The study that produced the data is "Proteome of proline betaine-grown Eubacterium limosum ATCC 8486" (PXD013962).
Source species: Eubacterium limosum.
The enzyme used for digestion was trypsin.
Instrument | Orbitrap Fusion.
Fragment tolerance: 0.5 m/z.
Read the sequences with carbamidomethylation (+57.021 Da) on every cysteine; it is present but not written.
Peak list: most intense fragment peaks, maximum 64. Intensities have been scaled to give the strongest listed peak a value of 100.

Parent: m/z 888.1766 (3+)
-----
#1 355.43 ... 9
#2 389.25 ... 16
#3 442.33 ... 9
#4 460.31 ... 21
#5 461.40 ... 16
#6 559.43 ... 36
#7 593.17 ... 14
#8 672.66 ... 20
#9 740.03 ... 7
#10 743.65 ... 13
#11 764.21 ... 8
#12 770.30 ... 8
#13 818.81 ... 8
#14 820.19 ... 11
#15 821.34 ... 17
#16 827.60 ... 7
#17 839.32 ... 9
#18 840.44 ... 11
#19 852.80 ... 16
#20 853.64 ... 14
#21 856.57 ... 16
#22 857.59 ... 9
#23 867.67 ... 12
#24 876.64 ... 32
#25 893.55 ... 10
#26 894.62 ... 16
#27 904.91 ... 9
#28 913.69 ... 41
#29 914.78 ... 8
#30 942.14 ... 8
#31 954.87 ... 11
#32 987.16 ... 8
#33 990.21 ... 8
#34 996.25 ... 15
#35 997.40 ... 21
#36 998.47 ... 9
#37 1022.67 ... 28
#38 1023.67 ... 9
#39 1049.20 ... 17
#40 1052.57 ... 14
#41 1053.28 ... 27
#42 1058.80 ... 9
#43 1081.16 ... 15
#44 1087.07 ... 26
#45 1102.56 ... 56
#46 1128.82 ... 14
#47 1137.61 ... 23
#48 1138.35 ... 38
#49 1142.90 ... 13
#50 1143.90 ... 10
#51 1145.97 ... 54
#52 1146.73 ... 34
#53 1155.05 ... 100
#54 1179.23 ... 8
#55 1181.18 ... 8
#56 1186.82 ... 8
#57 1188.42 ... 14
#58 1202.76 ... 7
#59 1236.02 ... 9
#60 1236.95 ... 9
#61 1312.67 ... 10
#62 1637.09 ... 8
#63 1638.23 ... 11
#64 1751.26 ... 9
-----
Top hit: GLLAPGGTIIEPTSGNTGIGLALVATLR (99%)
Modifications: none | Explained intensity: 55% | Stretches of unproven order: G1-A4, P5-G7, T8-I9, P12-N16, T17-G18, L27-R28
Peak labels:
mz,ion
1155.05,y24 2+
1102.56,b24 2+
913.69,y9
559.43,y5
876.64,y18-H2O 2+
1022.67,b11
1137.61,b25 2+
460.31,y4
821.34,y17 2+
1049.20,y21 2+
856.57,y8
389.25,y3
996.25,b22 2+
593.17,y12 2+
1052.57,b23 2+
1188.42,b26 2+
1128.82,b25-H2O 2+
743.65,y7
893.55,b10
355.43,b4
1023.67,b11 isotope
442.33,y4-H2O
857.59,y8 isotope
987.16,b22-H2O 2+
1179.23,b26-H2O 2+
914.78,y9 isotope
942.14,y19 2+
1637.09,b18
1181.18,y25-H2O 2+
818.81,b18 2+
740.03,b16 2+
1202.76,b13-H2O